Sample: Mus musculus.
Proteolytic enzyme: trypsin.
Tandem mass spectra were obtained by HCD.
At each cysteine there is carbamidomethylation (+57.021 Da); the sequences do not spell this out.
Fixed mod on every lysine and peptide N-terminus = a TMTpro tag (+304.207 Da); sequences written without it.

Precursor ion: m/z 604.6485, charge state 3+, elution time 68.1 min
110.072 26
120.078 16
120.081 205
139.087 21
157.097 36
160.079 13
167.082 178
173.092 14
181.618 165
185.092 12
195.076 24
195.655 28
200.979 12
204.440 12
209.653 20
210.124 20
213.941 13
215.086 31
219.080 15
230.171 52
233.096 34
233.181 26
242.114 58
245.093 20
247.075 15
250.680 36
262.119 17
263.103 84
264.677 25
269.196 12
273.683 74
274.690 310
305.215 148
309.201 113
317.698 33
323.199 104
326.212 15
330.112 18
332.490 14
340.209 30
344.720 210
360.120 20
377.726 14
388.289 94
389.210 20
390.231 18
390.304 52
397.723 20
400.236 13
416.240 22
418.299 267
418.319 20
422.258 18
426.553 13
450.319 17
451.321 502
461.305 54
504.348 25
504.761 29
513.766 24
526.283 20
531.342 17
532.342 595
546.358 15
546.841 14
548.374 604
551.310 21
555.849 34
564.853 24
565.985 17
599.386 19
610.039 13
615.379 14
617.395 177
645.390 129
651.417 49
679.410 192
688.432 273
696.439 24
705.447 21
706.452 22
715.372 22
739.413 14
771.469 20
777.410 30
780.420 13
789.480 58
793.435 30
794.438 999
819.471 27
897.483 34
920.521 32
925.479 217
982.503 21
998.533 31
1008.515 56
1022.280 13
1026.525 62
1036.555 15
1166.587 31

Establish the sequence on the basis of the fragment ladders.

The precursor appears at m/z 604.6485 with charge 3+; its neutral mass is 1810.924 Da.

Here is the y series, read from the C-terminus and starting from water plus a proton (19.018):
y1 451.321: +432.303 = K(+304.21)
y2 548.374: +97.053 = P
y3 715.372: +166.998 = S(+79.97)
Gap between the last y ion and the whole peptide (MH+): 1096.56 = an unassigned stretch

b ions: N-terminus first, starting mass one proton (1.007):
b1 418.299: +417.292 = L/I with the terminal +304.21
b2 532.342: +114.043 = N
b3 679.410: +147.068 = F
b4 794.438: +115.028 = D
b5 925.479: +131.041 = M
b6 1026.525: +101.046 = T

Between the cleavages of b 1026.525 and y 715.372, by the precursor mass: 71.04 = A

The peptide assignment is LNFDMTAS[Phospho]PK, for which the calculated mass is 1810.919 Da. The steps do not tell L from I, so the letters chosen there are not shown by the ladders.

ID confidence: 99%
Explained peaks:
451.321  y1
548.374  y2
274.690  y2++
715.372  y3
418.299  b1
532.342  b2
679.410  b3
794.438  b4
925.479  b5
1026.525  b6
531.342  y2-NH3
617.395  y3-H3PO4
309.201  y3-H3PO4++
688.432  y4-H3PO4
344.720  y4-H3PO4++
789.480  y5-H3PO4
920.521  y6-H3PO4
777.410  b4-NH3
1008.515  b6-H2O
1166.587  b8-H3PO4
390.304  a1
504.348  a2
651.417  a3
897.483  a5
998.533  a6
173.092  TA internal
215.086  MT-H2O internal
219.080  DM-CO internal
233.096  MT internal
247.075  DM internal
262.119  NF internal
263.103  FD internal
120.081  immonium F
305.215  whole tag